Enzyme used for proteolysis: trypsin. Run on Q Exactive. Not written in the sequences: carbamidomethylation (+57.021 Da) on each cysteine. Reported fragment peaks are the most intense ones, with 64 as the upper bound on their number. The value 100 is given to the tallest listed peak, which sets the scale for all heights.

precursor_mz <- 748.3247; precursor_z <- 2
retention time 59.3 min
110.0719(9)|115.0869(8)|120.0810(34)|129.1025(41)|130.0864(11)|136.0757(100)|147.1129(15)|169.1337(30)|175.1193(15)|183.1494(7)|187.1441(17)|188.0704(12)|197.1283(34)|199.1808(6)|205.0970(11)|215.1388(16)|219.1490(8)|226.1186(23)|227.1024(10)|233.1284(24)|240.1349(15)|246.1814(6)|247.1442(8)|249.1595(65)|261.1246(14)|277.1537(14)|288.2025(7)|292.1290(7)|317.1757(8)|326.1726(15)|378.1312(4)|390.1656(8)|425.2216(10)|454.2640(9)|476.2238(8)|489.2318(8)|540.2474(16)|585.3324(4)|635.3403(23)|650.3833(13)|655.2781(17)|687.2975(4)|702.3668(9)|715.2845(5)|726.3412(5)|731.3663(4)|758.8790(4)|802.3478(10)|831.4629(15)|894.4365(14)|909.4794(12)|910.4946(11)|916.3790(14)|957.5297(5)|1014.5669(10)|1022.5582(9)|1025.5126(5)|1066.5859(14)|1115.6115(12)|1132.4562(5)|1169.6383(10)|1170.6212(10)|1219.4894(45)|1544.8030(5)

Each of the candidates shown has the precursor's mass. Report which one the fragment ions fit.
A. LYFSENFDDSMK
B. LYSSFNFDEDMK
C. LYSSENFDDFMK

Best fit: C
The b and y ions that match come to 3 for A, 4 for B and 9 for C.

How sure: firm, 99%
Peak assignments:
m/z 120.08: immonium F
m/z 129.10: y1-H2O
m/z 130.09: y1-NH3
m/z 136.08: immonium Y
m/z 147.11: y1
m/z 249.16: a2
m/z 261.12: y2-NH3
m/z 277.15: b2
m/z 378.13: internal-FDD
m/z 425.22: y3
m/z 540.25: y4
m/z 655.28: y5
m/z 802.35: y6
m/z 916.38: y7
m/z 1132.46: y9
m/z 1219.49: y10